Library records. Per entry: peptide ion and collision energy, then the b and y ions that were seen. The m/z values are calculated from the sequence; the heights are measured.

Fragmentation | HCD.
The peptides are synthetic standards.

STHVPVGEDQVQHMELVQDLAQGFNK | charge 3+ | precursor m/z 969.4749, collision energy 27
[261.156,286] = y2
[326.146,5000] = b3
[425.214,5571] = b4
[465.246,571] = y4
[593.304,428] = y5
[664.341,428] = y6
[707.839,286] = b13 2+
[773.359,286] = b14 2+
[777.425,428] = y7
[815.406,286] = y14 2+
[837.881,286] = b15 2+
[892.452,286] = y8
[894.423,571] = b16 2+
[943.957,286] = b17 2+
[992.999,286] = y17 2+
[1020.511,571] = y9
[1050.513,286] = y18 2+
[1065.500,286] = b19 2+
[1119.579,428] = y10
[1122.042,143] = b20 2+
[1143.545,571] = y20 2+
[1157.560,143] = b21 2+
[1193.079,143] = y21 2+
[1221.589,286] = b22 2+
[1241.605,10000] = y22 2+
[1277.612,143] = b12
[1291.139,714] = y23 2+
[1361.706,428] = y12
[1492.746,286] = y13

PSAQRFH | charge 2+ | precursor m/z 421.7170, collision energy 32
[156.077,1801] = y1
[185.092,1100] = b2
[256.129,200] = b3
[270.648,100] = b5 2+
[303.145,400] = y2
[329.675,300] = y5 2+
[373.191,900] = y6 2+
[384.188,100] = b4
[459.246,400] = y3
[540.289,700] = b5
[587.305,1300] = y4
[658.342,3501] = y5
[687.357,300] = b6
[745.374,10000] = y6

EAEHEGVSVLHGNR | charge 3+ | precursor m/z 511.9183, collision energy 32
[175.119,700] = y1
[201.087,700] = b2
[242.125,6201] = y4 2+
[289.162,200] = y2
[298.667,2400] = y5 2+
[346.183,6001] = y3
[348.201,500] = y6 2+
[391.717,1200] = y7 2+
[420.180,100] = b8 2+
[441.251,200] = y8 2+
[467.188,600] = b4
[469.762,1700] = y9 2+
[483.242,10000] = y4
[534.283,1600] = y10 2+
[594.786,200] = b11 2+
[596.231,600] = b5
[596.326,4099] = y5
[602.813,2100] = y11 2+
[653.253,500] = b6
[667.334,500] = y12 2+
[680.318,200] = b13 2+
[695.395,700] = y6
[702.853,200] = y13 2+
[752.321,1000] = b7
[782.427,1200] = y7
[839.353,1200] = b8
[938.421,500] = b9
[1051.505,700] = b10
[1067.559,300] = y10

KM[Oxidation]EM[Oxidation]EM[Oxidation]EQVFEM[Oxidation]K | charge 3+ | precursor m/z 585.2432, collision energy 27
[147.113,1300] = y1
[276.138,1300] = b2
[294.148,3101] = y2
[341.133,1500] = b5 2+
[405.180,1801] = b3
[414.650,3601] = b6 2+
[423.191,1600] = y3
[479.172,3101] = b7 2+
[537.236,1700] = y8 2+
[543.201,2800] = b8 2+
[552.216,3101] = b4
[570.259,10000] = y4
[592.735,1100] = b9 2+
[669.328,6899] = y5
[681.258,3799] = b5
[797.386,2100] = y6
[828.294,2500] = b6
[926.429,2300] = y7
[957.336,2000] = b7
[1085.395,1200] = b8

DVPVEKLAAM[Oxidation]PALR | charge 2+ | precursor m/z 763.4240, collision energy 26
[456.293,667] = y4
[558.316,333] = y10 2+
[603.328,333] = y5
[656.376,10000] = y12 2+
[674.365,1000] = y6
[705.911,1333] = y13 2+
[745.403,1666] = y7
[781.445,667] = b7
[858.487,1333] = y8
[986.582,667] = y9
[1115.624,333] = y10

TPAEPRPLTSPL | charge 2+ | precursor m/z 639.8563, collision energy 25
[132.102,100] = y1
[199.108,1600] = b2
[229.155,10000] = y2
[270.145,1600] = b3
[316.187,1801] = y3
[399.187,5200] = b4
[417.234,200] = y4
[440.766,400] = y8 2+
[482.267,200] = b9 2+
[525.783,1600] = b10 2+
[540.806,400] = y10 2+
[574.309,700] = b11 2+
[589.332,5400] = y11 2+
[627.371,600] = y6
[652.341,600] = b6
[783.472,200] = y7
[862.478,1000] = b8
[880.525,9702] = y8
[963.526,1801] = b9
[1009.568,1801] = y9
[1050.558,8198] = b10
[1080.605,3301] = y10
[1177.658,200] = y11